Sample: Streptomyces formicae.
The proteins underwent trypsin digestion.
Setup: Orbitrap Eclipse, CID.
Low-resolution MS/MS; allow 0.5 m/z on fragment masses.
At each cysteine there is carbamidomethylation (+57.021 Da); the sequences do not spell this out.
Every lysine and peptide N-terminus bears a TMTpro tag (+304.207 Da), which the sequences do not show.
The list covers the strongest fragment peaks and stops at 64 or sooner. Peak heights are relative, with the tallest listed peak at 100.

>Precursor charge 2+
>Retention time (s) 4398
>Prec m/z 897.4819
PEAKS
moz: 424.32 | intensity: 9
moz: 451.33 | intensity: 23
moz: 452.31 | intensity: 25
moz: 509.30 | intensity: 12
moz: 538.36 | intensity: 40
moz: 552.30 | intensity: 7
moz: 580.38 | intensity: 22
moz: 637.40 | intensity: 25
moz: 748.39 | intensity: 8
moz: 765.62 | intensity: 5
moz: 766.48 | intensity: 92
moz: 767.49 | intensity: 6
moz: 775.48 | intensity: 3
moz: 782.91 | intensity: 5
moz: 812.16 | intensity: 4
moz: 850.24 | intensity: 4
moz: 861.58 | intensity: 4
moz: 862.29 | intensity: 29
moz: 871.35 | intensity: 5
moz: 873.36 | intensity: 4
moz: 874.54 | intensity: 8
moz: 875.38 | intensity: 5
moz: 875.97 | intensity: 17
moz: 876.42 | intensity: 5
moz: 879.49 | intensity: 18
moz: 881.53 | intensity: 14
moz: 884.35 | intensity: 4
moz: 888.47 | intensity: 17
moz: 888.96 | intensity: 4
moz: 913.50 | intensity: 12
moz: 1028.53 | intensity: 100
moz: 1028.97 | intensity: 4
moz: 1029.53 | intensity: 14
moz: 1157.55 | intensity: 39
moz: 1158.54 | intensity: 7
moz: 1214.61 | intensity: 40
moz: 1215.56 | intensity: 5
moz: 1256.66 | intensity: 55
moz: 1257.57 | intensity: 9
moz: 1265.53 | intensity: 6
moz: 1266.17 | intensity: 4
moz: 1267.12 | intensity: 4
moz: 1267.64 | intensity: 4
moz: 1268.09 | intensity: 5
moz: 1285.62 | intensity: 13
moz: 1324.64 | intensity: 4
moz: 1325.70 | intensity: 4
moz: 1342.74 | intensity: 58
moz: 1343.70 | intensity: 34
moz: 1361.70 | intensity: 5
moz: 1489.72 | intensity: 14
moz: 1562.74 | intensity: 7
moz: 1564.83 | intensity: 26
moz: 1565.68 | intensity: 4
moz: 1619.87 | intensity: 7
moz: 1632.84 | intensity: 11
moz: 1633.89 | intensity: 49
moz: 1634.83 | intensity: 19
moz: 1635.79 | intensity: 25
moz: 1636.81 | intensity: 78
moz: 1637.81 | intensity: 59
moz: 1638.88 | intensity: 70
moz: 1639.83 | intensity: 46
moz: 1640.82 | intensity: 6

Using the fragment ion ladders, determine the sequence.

The uncharged mass of the precursor at m/z 897.4819 (2+) is 1792.949 Da.

Take water plus a proton (19.018) as the start and read the y series from the C-terminus:
y1 451.33: +432.31 = K(+304.21)
y2 538.36: +87.03 = S
y4 766.48: +228.12 = maybe D + L/I, or E + V, or M + P, or N + N; order not shown
y5 881.53: +115.05 = D
y6 1028.53: +147.00 = F
y? 1214.61: +186.08 = maybe W, or A + D, or E + G, or S + V; order not shown
y? 1285.62: +71.01 = A
y? 1342.74: +57.12 = G
From: last y ion; to: whole peptide (MH+); difference: 451.22 = F with the terminal +304.21

b series, N-terminal end first, starting from the mass of a proton (1.007):
b1 452.31: +451.30 = F with the terminal +304.21
b2 509.30: +56.99 = G
b3 580.38: +71.08 = A
b? 913.50: +333.12 = maybe F + W, or M(+15.99) + W; order not shown
b? 1256.66: +343.16 = an unread stretch
Remainder from the last b ion to MH+ minus water: 519.29 = maybe K(+304.21) + S; order not shown

The steps fix FGA<gap 186.08>FD<gap 228.12>SK, where a mass stands for residues that they leave open.

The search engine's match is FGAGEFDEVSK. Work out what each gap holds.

GE weighs 186.064, for the gap of 186.08.
EV weighs 228.111, for the gap of 228.12.
Whole peptide: calculated 1792.949 Da, measured 1792.949.

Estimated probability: 0.99
Assignments: a1 424.32; y1 451.33; b1 452.31; b2 509.30; y2 538.36; a3 552.30; b3 580.38; b4 or y3 637.40; b5-H2O 748.39; y4 766.48; y4 isotope 767.49; y5 881.53; prec-H2O²⁺ 888.47; b6 913.50; y6 1028.53; y7 or b8 1157.55; y8 1214.61; y8 isotope 1215.56; b9 1256.66; b9 isotope 1257.57; y9-H2O 1267.64; y9 1285.62; y10-H2O 1324.64; y10 1342.74